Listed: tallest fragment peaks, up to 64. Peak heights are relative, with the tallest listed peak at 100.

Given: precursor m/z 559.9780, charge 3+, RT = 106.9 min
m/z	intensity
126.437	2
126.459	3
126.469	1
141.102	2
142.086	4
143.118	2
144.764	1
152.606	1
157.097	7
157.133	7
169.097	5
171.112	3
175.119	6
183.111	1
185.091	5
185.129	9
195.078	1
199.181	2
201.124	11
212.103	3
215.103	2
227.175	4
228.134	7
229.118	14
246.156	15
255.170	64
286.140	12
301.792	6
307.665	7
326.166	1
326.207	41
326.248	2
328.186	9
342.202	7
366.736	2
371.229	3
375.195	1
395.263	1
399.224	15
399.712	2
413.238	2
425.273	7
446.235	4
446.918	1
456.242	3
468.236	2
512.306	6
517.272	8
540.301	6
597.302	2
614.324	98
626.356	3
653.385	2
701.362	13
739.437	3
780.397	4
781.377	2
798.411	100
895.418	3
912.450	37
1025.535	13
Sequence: (ac)-VLAVDLLNPSPAAEAR (confidence 0.99)
Theoretical neutral mass: 1676.9097 Da
Explained intensity: 94%
Bond coverage: 15 of 15
Protein match: 40S ribosomal protein S27 (SMACR_01302, A0A8S8ZXK5)
Species: Sordaria macrospora
Observed mass: 1676.912 Da
Assigned peaks:
int. PA-CO: 141.102
b1: 142.086
int. AV-CO: 143.118
int. PS-CO: 157.097
int. LA-CO: 157.133
int. PA: 169.097
int. AV: 171.112
y1: 175.119
int. PS: 185.091
int. LA: 185.129
int. DL-CO: 201.124
int. NP: 212.103
int. VD: 215.103
a2: 227.175
int. LN: 228.134
int. DL: 229.118
y2: 246.156
b2: 255.170
int. AVD: 286.140
y6++: 307.665
b3: 326.207
int. VDL: 328.186
int. DLL: 342.202
y3: 375.195
int. LAVD: 399.224
y8++: 399.712
b4: 425.273
y4: 446.235
int. DLLN: 456.242
a5: 512.306
y5: 517.272
b5: 540.301
y6-NH3: 597.302
y6: 614.324
b6: 653.385
y7: 701.362
y8-H2O: 780.397
y8-NH3: 781.377
y8: 798.411
y9-NH3: 895.418
y9: 912.450
y10: 1025.535

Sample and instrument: The sample under study is from Sordaria macrospora. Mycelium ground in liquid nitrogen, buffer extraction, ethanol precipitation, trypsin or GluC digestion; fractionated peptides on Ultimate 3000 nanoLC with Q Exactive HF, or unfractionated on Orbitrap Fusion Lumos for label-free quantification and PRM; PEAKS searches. Sample conditions: strain: R19027 (wild type); genotype: wild type; genome: PRJNA391581; material: mycelium; time: 7 days; medium: BMM liquid medium; method: trypsin digestion, pH 8. Enzyme: trypsin.